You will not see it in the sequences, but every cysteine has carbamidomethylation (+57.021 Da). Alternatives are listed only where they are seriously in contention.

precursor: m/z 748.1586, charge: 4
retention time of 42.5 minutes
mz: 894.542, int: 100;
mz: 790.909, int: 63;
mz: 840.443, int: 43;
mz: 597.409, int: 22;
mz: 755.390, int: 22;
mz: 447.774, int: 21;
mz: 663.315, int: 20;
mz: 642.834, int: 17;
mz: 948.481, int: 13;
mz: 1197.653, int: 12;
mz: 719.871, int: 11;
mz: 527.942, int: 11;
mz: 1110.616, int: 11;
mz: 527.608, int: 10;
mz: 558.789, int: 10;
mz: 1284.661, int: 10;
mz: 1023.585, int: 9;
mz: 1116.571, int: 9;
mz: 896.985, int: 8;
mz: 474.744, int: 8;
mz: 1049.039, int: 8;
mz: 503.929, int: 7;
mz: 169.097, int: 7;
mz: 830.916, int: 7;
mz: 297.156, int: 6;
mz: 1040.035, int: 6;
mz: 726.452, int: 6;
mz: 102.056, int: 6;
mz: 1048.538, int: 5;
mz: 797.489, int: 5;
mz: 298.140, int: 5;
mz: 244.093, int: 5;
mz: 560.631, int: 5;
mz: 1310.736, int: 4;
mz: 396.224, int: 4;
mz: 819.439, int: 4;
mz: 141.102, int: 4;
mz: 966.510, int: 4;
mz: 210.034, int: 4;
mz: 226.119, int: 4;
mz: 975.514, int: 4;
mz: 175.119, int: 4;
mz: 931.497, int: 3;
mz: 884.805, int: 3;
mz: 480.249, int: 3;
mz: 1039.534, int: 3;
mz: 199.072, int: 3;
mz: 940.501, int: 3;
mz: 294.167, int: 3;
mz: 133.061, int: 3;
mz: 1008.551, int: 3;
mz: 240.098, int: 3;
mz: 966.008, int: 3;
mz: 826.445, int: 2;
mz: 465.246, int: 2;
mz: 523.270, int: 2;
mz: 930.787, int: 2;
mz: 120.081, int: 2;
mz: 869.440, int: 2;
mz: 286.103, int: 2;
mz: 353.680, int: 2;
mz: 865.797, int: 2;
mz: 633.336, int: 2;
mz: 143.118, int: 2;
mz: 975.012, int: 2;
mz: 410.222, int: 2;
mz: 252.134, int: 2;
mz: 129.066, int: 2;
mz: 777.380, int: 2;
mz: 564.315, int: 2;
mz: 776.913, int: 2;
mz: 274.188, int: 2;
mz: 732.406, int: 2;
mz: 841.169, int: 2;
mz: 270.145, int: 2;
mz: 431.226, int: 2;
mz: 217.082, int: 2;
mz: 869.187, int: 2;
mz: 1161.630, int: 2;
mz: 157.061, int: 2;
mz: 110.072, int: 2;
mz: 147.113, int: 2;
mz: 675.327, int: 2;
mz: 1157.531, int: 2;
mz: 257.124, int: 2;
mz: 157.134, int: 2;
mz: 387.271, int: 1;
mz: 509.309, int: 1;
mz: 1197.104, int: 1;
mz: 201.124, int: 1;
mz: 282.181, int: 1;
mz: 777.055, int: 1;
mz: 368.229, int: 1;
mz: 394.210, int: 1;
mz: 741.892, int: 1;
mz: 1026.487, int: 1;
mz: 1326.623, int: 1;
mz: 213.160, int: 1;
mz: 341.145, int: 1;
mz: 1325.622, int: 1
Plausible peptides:
1. RHHQFLEPAPAPGAAVLSSEPAEPLLVR | 99%
Chemical formula: C135H213N39O38 | Calculated monoisotopic mass: 2988.5934 Da | Backbone bonds with an ion: 22 of 27 | Protein: Centromere protein T (CENPT, Q96BT3) | Protein positions: 412-439 | Residues the ladder does not order: R1-H2, Q4-F5, P10-A11, P12-G13, P24-L25
Ions assigned: y8 at 894.542, b15²⁺ at 790.909, b16²⁺ at 840.443, y5 at 597.409, b14²⁺ at 755.390, y8²⁺ at 447.774, b11²⁺ at 642.834, b7 at 948.481, y11 at 1197.653, b13²⁺ at 719.871, b15³⁺ iso1 at 527.942, y10 at 1110.616, b15³⁺ at 527.608, b9²⁺ at 558.789, b11 at 1284.661, y9 at 1023.585, b9 at 1116.571, b17²⁺ at 896.985, b7²⁺ at 474.744, b20²⁺ iso1 at 1049.039, b14³⁺ at 503.929, PA internal at 169.097, APGA internal at 297.156, b20-H2O²⁺ iso1 at 1040.035, y6 at 726.452, imm E at 102.056, b20²⁺ at 1048.538, y7 at 797.489, EPA internal at 298.140, b16³⁺ at 560.631, y12 at 1310.736, PGAAV internal at 396.224, b6 at 819.439, PA-CO internal at 141.102, APG internal at 226.119, b19-H2O²⁺ iso1 at 975.514, y1 at 175.119, b18-H2O²⁺ at 931.497, b13³⁺ at 480.249, b20-H2O²⁺ at 1039.534, SE-H2O internal at 199.072, b18²⁺ at 940.501, b2 at 294.167, PAPGAA internal at 465.246, b8²⁺ at 523.270, imm F at 120.081, b5²⁺ at 353.680, b19-H2O²⁺ at 975.012, b6²⁺ at 410.222, GA internal at 129.066, y2 at 274.188, y14-NH3²⁺ at 732.406, b3 at 431.226, SE internal at 217.082, imm H at 110.072, y3 at 387.271, PGAAVL internal at 509.309, b23²⁺ at 1197.104, LS internal at 201.124, PAPGA internal at 394.210, VL internal at 213.160

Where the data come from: Sample origin: Homo sapiens. Digestion of the proteins employed trypsin. Fragmentation | HCD.